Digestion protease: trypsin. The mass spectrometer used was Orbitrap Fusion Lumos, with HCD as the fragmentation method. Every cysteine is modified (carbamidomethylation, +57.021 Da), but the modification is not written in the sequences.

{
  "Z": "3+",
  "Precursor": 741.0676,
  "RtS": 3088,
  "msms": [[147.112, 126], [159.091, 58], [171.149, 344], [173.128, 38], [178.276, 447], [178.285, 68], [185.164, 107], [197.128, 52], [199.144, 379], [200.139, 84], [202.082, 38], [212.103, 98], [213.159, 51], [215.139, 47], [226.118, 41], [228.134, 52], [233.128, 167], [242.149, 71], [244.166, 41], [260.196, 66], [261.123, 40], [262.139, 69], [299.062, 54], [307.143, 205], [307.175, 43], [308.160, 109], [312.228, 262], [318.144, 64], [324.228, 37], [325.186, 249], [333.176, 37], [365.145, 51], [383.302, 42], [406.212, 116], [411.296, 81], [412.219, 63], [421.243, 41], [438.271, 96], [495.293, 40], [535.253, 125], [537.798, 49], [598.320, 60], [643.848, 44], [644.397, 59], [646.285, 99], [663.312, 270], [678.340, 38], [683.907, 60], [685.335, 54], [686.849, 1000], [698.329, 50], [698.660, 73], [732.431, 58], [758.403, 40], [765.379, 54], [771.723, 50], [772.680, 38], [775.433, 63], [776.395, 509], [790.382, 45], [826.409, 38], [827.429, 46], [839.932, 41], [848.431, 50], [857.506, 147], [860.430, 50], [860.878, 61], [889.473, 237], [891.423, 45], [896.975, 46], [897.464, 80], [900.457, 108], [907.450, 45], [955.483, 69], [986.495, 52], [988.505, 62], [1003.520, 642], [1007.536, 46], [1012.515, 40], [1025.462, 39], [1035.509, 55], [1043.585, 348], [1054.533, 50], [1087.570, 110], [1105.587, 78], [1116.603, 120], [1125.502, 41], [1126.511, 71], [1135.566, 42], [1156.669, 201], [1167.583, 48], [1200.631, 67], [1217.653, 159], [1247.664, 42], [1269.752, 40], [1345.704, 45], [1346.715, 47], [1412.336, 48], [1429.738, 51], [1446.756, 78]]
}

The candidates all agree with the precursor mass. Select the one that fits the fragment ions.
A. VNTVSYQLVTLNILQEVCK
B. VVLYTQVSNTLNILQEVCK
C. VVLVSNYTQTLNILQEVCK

(C)
b and y ions matched in the spectrum: 11 for A, 14 for B and 18 for C.

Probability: 99%
Assignments: y1 = 147.112, y2 = 307.143, y3 = 406.212, y4 = 535.253, y5 = 663.312, y6 = 776.395, y7 = 889.473, y8 = 1003.520, y9 = 1116.603, y10 = 1217.653, y11 = 1345.704, y12 = 1446.756, y16(2+) = 955.483, b2 = 199.144, b3 = 312.228, b4 = 411.296, b7 = 775.433, b10 = 1105.587, y5-17 = 646.285, y8-17 = 986.495, y10-17 = 1200.631, y12-17 = 1429.738, b7-17 = 758.403, b10-18 = 1087.570, a2 = 171.149, a4 = 383.302, int(VL-28) = 185.164, int(TL-18) = 197.128, int(LN-28) = 200.139, int(SN) = 202.082, int(VL) = 213.159, int(TL) = 215.139, int(LN) = 228.134, int(LQ) = 242.149, int(SNY) = 365.145, y11 13C = 1346.715